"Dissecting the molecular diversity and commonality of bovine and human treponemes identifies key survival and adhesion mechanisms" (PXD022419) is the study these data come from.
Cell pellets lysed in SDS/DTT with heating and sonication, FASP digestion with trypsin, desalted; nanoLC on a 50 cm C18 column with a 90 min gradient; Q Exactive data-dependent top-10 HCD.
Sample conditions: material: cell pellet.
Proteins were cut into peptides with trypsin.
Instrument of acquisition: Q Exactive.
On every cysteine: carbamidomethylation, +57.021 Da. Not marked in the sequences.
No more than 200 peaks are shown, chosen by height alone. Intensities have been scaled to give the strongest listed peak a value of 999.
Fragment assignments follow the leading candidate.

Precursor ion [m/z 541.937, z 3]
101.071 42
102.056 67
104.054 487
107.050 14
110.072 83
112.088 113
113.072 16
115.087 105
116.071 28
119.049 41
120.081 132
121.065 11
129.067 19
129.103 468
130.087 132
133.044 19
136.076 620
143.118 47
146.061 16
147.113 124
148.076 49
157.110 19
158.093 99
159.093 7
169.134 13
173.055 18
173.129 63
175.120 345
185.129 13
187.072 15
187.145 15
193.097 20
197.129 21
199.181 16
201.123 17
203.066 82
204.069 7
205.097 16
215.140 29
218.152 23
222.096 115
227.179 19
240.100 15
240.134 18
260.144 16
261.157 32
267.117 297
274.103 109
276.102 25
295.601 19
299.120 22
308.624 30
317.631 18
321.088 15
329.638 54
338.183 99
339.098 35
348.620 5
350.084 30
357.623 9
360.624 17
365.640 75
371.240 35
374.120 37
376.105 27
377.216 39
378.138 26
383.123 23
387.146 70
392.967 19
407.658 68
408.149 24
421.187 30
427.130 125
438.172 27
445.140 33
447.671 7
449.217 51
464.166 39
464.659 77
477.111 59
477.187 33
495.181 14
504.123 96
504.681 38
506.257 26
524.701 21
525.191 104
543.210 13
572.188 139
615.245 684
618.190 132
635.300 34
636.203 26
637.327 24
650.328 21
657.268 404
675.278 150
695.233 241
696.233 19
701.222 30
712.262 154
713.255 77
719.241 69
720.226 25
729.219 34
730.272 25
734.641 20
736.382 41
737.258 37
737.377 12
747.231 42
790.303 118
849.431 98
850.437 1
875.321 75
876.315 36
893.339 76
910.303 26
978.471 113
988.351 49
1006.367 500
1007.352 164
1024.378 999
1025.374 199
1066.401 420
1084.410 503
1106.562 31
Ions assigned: y1 = 175.120, y3 = 377.216, y4 = 506.257, y5 = 635.300, y7 = 849.431, y8 = 978.471, y9 = 1106.562, b2 = 201.123, y1-H2O = 157.110, y1-NH3 = 158.093, a2 = 173.129, immonium E = 102.056, immonium M = 104.054, immonium R-NH3 = 112.088, y7 iso1 = 850.437
Call: ISDAMKETIEETTR [0.90]
Modifications: none; Calculated monoisotopic mass: 1622.7822 Da; Intensity explained: 13%; Source protein: UvrABC system protein B (uvrB, A0AA87NSV6); Measured neutral mass: 1622.789 Da; Order not shown by the fragments: I1-S2, D3-M5, T8-I9